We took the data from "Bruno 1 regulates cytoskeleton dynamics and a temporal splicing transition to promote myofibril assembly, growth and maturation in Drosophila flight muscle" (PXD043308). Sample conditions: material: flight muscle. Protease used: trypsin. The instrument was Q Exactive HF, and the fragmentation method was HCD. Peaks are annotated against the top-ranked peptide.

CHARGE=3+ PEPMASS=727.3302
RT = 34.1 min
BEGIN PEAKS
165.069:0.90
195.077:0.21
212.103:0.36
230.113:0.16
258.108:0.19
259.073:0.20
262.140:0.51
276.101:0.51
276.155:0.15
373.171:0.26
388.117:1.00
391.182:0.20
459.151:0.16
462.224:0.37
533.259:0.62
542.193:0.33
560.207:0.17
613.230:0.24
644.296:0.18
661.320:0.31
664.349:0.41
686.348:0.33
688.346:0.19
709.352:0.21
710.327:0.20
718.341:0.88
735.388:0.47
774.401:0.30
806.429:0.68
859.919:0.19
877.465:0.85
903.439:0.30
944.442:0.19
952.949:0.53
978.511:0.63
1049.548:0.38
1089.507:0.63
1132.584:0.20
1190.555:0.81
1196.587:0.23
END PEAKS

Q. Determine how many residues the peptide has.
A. Residues: 19.

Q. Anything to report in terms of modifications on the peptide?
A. Yes - oxidation on M1 and carbamidomethylation on K8.

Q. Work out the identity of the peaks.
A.
  262.140 y2
  391.182 y3
  462.224 y4
  533.259 y5
  661.320 y6
  774.401 y7
  903.439 y8
  1089.507 y10
  1190.555 y11
  688.346 y12(2+)
  859.919 y15(2+)
  952.949 y17(2+)
  276.101 b2
  373.171 y3-18
  644.296 y6-17
  944.442 y17-17(2+)
  212.103 b2-64
  259.073 b2-17

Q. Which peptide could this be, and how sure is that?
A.
1) M[Oxidation]QGETNQK[Carbamidomethyl]TGEELQAAEDK [85%]
2) something else [15%]

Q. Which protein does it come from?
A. Myosin heavy chain, muscle (Mhc, P05661), residues 997 to 1015 (shared; other genes: 2).

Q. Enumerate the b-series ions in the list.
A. b2.

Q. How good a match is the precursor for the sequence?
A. With a calculated m/z of 727.3306, the error comes to -0.5 ppm.

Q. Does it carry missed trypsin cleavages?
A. None were missed.